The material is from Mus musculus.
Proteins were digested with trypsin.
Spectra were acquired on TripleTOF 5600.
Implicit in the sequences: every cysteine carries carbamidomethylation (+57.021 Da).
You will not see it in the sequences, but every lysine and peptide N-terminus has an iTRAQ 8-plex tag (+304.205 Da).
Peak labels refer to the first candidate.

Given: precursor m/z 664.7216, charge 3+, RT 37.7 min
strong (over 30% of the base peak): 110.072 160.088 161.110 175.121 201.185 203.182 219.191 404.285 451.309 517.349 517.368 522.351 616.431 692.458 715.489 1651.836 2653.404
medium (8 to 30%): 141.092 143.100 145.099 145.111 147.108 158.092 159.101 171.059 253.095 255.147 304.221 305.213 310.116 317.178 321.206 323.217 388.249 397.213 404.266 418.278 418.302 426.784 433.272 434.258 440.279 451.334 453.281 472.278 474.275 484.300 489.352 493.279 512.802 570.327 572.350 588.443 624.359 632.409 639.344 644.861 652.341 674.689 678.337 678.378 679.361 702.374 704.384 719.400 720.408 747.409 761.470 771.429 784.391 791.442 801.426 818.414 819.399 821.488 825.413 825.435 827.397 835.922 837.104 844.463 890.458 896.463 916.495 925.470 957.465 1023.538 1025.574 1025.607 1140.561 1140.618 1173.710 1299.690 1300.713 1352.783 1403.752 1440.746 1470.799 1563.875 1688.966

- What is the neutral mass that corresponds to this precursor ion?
  Neutral mass = 3 × (m/z − 1.00728) = 1991.143 Da.

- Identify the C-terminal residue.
  Lysine (K)

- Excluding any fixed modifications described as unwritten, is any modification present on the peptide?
  No, none.

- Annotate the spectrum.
  110.072 imm. H, 305.213 intact tag, 310.116 int. HDG, 404.285 b1, 426.784 b5++, 484.300 b6++, 512.802 b7++, 517.368 b2, 522.351 y2, 588.443 a3, 616.431 b3, 639.344 y9++, 679.361 b10++, 692.458 y4, 715.489 b4, 771.429 b12++, 821.488 y5, 1025.607 y7, 1140.618 y8, 1300.713 b9, 1470.799 b11

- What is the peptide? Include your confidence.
  VLVVHDGFEGLAK, 0.99

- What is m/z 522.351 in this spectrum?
  The ion y2 accounts for m/z 522.351: the last 2 residues (AK), charge 1+.

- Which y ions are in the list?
  y2, y4, y5, y7, y8 and y9.

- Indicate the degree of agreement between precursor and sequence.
  Error in ppm: -11.8 (calculated m/z 664.7294).